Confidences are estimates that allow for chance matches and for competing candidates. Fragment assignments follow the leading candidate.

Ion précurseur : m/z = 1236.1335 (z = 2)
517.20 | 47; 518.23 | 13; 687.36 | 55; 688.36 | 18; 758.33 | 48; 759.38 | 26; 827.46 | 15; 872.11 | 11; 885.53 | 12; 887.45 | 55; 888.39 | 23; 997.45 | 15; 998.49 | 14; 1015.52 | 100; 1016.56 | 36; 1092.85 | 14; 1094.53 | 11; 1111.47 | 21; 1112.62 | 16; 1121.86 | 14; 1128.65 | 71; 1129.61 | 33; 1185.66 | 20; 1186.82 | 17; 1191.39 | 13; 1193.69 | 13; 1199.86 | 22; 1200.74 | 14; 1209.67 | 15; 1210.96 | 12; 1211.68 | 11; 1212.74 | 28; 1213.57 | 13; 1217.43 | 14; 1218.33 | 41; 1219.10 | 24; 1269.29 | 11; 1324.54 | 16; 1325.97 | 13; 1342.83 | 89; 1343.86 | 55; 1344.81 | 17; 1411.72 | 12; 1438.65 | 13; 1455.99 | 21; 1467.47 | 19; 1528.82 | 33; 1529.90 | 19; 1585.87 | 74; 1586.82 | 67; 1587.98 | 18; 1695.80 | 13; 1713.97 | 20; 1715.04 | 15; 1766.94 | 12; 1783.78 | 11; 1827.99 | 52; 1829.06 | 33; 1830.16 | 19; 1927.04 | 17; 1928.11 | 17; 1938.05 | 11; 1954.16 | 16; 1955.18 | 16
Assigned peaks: y6+ (758.33); y6+ iso1 (759.38); b8+ (885.53); y7+ (887.45); y7+ iso1 (888.39); b10-H2O+ (1094.53); b13-NH3+ (1438.65); y13+ (1586.82); y13+ iso1 (1587.98); b15-H2O+ (1695.80); b15+ (1713.97); y15+ (1827.99); y15+ iso1 (1829.06); y16-H2O+ or b17-H2O+ (1938.05)
Shortlist:
#1 PASEMQLQVQSQQEELEQLKK [0.90]
#2 VEESVVNQGWITLQEAGINLDR as its M+1 isotope [0.05]
Different peptides fit this precursor.
Chemical formula: C104H175N29O38S
Precursor mass error: +6.1 ppm
Precursor neutral mass: 2470.252 Da
Order not shown by the fragments: P1-Q6, L7-Q8, V9-E14, L16-K21

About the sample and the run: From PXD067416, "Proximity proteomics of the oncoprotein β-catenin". Material from Homo sapiens was analysed. Conditions of this sample: strain: HEK293T; material: cells, streptavidin pull-down of biotinylated proteins; genotype: BioID-CTNNB1 fusion, transient; treatment: biotin; dose: 50 µM biotin; time: 18 h biotin labelling; medium: DMEM with 10% fetal bovine serum. Proteins were proteolysed with trypsin. Instrument used: LTQ Orbitrap Velos. Fragmentation used: CID. Expect fragment mass errors of up to 0.5 m/z.